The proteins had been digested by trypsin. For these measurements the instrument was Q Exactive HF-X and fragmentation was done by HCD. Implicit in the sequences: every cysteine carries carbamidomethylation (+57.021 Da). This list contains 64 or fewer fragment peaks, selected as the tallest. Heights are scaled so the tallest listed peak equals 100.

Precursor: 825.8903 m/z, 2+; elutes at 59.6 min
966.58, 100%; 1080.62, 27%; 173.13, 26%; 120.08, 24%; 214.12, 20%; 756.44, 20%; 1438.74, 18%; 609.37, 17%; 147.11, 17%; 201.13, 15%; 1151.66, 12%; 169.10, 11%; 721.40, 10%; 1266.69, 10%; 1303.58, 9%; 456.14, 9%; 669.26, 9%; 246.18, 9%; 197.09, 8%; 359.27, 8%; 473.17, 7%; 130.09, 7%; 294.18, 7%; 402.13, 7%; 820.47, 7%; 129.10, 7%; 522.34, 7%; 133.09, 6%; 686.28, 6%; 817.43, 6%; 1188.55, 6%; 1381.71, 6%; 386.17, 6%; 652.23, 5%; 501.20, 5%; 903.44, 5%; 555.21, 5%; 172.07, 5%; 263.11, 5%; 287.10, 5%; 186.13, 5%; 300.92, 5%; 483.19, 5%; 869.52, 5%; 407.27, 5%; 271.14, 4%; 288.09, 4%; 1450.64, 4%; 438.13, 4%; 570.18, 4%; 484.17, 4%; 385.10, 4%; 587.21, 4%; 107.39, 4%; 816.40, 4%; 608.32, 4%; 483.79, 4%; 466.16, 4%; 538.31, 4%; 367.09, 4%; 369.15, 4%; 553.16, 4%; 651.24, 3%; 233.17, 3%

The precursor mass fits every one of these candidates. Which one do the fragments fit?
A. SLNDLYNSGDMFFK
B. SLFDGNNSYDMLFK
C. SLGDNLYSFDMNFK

Candidate B. Per candidate, the matched b and y ions number 4 for A, 10 for B and 4 for C.

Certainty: 99%
Fragment ions: 147.11 = y1, 294.18 = y2, 407.27 = y3, 538.31 = y4, 816.40 = y6, 903.44 = y7, 1188.55 = y10, 1303.58 = y11, 1450.64 = y12, 201.13 = b2, 129.10 = y1-H2O, 130.09 = y1-NH3, 173.13 = a2, 287.10 = DGN internal, 120.08 = immonium F
Likely also present: VNGDDANPIFSYLVK, 2+, precursor 826.43. Ions: 214.12 = b2, 246.18 = y2, 271.14 = b3, 359.27 = y3, 386.17 = b4, 501.20 = b5, 522.34 = y4, 609.37 = y5, 686.28 = b7, 756.44 = y6, 869.52 = y7, 966.58 = y8, 1080.62 = y9, 1151.66 = y10, 1266.69 = y11, 1438.74 = y13